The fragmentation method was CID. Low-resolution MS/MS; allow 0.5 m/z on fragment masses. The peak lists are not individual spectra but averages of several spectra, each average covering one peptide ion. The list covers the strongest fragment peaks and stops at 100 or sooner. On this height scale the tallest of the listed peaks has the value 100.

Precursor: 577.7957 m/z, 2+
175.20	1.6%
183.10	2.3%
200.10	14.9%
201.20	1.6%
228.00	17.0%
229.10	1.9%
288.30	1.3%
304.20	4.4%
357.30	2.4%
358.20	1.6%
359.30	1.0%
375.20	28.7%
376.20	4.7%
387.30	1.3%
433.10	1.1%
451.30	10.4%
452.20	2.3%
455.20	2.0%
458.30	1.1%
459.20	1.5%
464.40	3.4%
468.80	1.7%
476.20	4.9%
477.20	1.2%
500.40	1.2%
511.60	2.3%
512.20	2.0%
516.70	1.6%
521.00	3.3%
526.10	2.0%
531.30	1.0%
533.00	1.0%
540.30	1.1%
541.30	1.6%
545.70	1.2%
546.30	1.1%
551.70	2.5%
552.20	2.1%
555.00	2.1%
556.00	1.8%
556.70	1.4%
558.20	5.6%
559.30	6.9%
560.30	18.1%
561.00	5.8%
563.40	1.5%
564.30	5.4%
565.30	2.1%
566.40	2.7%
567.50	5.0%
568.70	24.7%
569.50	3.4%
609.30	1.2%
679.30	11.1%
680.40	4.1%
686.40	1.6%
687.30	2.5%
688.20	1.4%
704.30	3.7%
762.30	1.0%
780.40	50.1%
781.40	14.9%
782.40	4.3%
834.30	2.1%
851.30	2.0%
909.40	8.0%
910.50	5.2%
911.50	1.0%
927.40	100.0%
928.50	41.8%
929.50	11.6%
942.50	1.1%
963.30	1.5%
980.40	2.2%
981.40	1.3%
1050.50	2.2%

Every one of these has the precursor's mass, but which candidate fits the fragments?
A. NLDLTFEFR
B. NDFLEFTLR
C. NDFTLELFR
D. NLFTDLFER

D fits best. How many b and y ions match? 8 for A, 4 for B, 4 for C and 15 for D.

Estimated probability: 99%
Ions assigned: 200.10 is a2, 228.00 is b2, 304.20 is y2, 357.30 is b3-H2O, 375.20 is b3, 376.20 is b3 13C, 451.30 is y3, 452.20 is y3 13C, 464.40 is y7^2+, 476.20 is b4, 477.20 is b4 13C, 564.30 is y4, 565.30 is y4 13C, 568.70 is precursor-H2O^2+, 679.30 is y5, 680.40 is y5 13C, 687.30 is b6-NH3, 688.20 is b6-NH3 13C, 704.30 is b6, 780.40 is y6, 781.40 is y6 13C, 834.30 is b7-NH3, 909.40 is y7-H2O, 927.40 is y7, 928.50 is y7 13C, 980.40 is b8, 981.40 is b8 13C